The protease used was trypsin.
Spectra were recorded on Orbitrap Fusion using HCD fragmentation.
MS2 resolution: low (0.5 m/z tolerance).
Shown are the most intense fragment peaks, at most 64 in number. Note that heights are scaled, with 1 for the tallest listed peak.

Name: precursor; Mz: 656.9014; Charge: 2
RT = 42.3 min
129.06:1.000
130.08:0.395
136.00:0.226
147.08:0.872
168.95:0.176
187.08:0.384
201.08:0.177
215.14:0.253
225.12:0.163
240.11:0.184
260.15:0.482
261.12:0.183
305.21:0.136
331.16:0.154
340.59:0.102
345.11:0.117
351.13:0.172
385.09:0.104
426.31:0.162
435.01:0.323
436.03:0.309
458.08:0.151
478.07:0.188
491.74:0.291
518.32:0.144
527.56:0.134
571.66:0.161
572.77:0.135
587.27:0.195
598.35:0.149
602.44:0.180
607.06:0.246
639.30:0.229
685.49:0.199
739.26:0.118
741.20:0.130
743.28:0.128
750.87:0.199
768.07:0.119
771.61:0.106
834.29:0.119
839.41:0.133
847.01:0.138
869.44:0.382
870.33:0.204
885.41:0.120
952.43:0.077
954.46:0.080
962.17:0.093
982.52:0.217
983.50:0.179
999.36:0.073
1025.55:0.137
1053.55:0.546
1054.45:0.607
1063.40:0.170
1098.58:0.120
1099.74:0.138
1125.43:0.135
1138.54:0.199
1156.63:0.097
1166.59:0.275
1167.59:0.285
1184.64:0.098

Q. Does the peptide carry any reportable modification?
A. None.

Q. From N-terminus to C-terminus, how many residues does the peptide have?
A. Peptide length = 12 residues.

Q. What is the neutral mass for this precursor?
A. Mass (neutral) 1311.788 Da, computed as (m/z − 1.00728) × 2.

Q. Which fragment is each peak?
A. y1-H2O+ = 129.06, y1+ = 147.08, a2+ = 187.08, b2+ = 215.14, y2+ = 260.15, y3+ = 331.16, y4-H2O+ = 426.31, b8+ = 869.44, b8+ 13C = 870.33, a9+ = 954.46, b9+ = 982.52, y9+ = 999.36, a10+ = 1025.55, b10+ = 1053.55, y10+ = 1098.58, b11+ = 1166.59

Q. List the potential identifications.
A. TIVERAAQLAIK
Probability: 99%
Lower-ranked matches: none in contention

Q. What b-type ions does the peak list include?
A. b2, b8, b9, b10 and b11.

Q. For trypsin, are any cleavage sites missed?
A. 1 missed: after R5.

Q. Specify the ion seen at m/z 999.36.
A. What appears at m/z 999.36 is y9+, namely the last 9 residues (ERAAQLAIK), charge 1+.

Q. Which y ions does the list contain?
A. y1, y2, y3, y9 and y10.